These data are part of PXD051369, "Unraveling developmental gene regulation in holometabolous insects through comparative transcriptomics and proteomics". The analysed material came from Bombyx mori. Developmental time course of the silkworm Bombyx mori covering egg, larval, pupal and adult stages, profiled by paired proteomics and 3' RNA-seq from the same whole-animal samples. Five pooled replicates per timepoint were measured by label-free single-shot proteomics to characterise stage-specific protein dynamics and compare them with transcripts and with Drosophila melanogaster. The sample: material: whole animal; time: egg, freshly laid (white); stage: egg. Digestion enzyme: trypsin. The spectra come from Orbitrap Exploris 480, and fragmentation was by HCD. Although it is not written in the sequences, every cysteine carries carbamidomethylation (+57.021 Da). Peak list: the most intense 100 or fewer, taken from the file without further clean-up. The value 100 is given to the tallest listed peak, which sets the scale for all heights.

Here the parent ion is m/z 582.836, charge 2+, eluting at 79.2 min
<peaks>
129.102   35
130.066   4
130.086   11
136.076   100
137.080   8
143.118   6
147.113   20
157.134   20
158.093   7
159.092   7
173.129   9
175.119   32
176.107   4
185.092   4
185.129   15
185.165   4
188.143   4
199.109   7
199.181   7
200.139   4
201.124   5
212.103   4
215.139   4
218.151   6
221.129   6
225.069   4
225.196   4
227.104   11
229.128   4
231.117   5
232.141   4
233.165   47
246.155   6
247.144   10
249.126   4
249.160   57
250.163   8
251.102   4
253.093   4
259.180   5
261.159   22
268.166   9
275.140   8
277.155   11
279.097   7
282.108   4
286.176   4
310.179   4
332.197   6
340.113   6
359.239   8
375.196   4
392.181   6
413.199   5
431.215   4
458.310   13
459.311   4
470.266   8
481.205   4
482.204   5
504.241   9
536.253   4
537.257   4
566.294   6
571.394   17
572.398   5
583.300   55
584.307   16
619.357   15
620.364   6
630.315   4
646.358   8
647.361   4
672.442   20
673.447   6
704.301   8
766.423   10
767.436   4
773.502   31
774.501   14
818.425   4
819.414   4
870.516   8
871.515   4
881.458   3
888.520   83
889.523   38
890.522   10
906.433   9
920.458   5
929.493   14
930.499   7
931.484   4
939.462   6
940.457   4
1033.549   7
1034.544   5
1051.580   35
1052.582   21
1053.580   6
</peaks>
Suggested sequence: IYDTTLVIAR (confidence 0.99)
Elemental formula: C53H89N13O16; Calculated monoisotopic mass: 1163.6550 Da; Explained intensity: 48%; Protein match: Mitochondrial-processing peptidase subunit alpha (A0A8R1WLH5); Location: 409-418; Protein's organism: Bombyx mori; Neutral mass: 1163.657 Da
Labelled peaks: 175.119: y1; 246.155: y2; 359.239: y3; 458.310: y4; 571.394: y5; 672.442: y6; 888.520: y8; 1051.580: y9; 277.155: b2; 392.181: b3; 158.093: y1-NH3; 229.128: y2-NH3; 249.160: a2; 157.134: internal IA-CO; 185.129: internal IA; 215.139: internal TL; 251.102: internal YD-CO; 279.097: internal YD; 431.215: internal DTTL; 136.076: imm Y; 137.080: imm Y M+1; 250.163: a2 M+1; 459.311: y4 M+1; 572.398: y5 M+1; 673.447: y6 M+1; 889.523: y8 M+1; 890.522: y8 M+2; 1052.582: y9 M+1; 1053.580: y9 M+2